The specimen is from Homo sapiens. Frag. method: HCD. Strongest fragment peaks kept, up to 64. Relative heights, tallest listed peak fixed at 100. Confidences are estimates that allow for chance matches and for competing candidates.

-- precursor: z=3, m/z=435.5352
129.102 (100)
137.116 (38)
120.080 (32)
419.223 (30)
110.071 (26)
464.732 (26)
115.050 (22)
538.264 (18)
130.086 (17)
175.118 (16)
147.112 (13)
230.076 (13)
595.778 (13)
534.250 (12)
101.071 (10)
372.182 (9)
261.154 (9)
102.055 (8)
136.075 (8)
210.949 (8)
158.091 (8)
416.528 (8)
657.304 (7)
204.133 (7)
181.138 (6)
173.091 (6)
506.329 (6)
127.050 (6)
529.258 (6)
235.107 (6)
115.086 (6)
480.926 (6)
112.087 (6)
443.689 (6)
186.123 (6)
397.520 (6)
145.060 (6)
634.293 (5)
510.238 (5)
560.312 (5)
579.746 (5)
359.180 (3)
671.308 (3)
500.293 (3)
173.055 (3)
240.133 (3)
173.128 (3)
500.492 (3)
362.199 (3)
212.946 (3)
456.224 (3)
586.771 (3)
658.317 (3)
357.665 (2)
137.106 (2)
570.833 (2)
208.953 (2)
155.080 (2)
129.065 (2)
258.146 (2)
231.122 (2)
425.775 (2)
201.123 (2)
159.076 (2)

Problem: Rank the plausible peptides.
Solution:
1. GGDFTRHN(+0.98)GTGGK [0.99]

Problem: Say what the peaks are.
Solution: 129.102: y1-H2O; 120.080: immonium F; 419.223: y5; 110.071: immonium H; 464.732: y9++; 115.050: b2; 538.264: y10++; 130.086: y1-NH3; 147.112: y1; 230.076: b3; 595.778: y11++; 534.250: y6; 261.154: y3; 416.528: y12+++; 204.133: y2; 173.091: y4-NH3++; 529.258: y10-H2O++; 112.087: immonium R-NH3; 443.689: b8++; 186.123: y2-H2O; 397.520: y11+++; 145.060: int(GD-CO); 634.293: b6; 510.238: int(TRHN(+0.98)); 579.746: b12++; 359.180: y10+++; 671.308: y7; 173.055: int(GD); 362.199: y4; 586.771: y11-H2O++; 159.076: int(GT)